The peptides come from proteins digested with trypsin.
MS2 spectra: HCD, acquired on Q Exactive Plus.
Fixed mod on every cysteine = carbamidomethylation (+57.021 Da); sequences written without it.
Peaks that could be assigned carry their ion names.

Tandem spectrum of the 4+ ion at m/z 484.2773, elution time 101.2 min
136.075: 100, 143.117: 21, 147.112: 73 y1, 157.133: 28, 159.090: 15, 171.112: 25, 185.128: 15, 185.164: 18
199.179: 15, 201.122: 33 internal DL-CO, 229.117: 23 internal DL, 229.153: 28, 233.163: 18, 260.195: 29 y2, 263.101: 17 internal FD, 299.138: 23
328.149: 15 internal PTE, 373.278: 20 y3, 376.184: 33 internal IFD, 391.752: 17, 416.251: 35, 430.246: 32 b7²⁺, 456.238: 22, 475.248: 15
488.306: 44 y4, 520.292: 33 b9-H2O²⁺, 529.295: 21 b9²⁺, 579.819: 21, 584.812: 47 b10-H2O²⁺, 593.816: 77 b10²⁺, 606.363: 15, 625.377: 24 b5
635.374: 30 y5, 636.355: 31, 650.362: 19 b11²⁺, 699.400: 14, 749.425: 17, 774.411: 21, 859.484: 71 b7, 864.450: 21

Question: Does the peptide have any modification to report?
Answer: Nope.

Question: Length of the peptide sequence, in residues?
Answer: It contains 16 residues.

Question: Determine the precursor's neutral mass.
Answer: By the relation M = (m/z − 1.00728) × 4, M is 1933.080 Da.

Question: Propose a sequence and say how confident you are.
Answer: VQRQLPHPTEIFDLIK - very high

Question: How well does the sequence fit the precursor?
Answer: The theoretical value, m/z 484.2769, yields a relative error of +0.8 ppm.